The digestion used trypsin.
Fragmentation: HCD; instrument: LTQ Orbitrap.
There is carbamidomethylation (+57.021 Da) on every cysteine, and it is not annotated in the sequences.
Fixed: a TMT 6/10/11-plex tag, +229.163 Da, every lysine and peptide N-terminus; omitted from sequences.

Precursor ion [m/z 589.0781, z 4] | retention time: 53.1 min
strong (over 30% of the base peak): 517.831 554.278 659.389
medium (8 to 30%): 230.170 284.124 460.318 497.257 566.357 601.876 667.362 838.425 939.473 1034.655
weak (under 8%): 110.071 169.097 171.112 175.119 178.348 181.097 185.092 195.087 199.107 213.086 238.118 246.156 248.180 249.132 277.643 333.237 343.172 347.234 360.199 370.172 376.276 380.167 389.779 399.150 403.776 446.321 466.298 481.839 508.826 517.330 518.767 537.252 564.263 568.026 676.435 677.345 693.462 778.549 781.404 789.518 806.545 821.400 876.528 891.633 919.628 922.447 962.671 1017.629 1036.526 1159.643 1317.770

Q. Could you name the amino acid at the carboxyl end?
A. That is arginine (R).

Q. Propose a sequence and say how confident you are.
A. PRPIILDPADPTGNLGHNAR, probability 0.99

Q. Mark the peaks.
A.
- y1, 175.119
- y2, 246.156
- y3, 360.199
- y4, 497.257
- y4^2, 249.132
- y5, 554.278
- y5^2, 277.643
- y6, 667.362
- y7, 781.404
- y8, 838.425
- y9, 939.473
- y10, 1036.526
- y10^2, 518.767
- b4, 693.462
- b4^2, 347.234
- b5, 806.545
- b5^2, 403.776
- b6, 919.628
- b6^2, 460.318
- b7, 1034.655
- b7^2, 517.831
- b8^2, 566.357
- b9^2, 601.876
- b10, 1317.770
- b10^2, 659.389
- y3-NH3, 343.172
- y5-NH3, 537.252
- y8-NH3, 821.400
- y9-NH3, 922.447
- b2-NH3, 466.298
- b4-NH3, 676.435
- b5-NH3, 789.518
- b7-NH3, 1017.629
- b7-H2O^2, 508.826
- a5, 778.549
- a6, 891.633
- int PA, 169.097
- int LG, 171.112
- int PT-H2O, 181.097
- int DP-CO, 185.092
- int GH, 195.087
- int PT, 199.107
- int DP, 213.086
- int DPA, 284.124
- int PTGN, 370.172
- int GHNA, 380.167
- int DPAD, 399.150
- imm H, 110.071
- tag ion, 230.170

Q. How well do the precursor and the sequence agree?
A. The m/z should be 589.0789 in theory, so the error is -1.4 ppm.

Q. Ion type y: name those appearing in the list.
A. y1, y2, y3, y4, y5, y6, y7, y8, y9 and y10.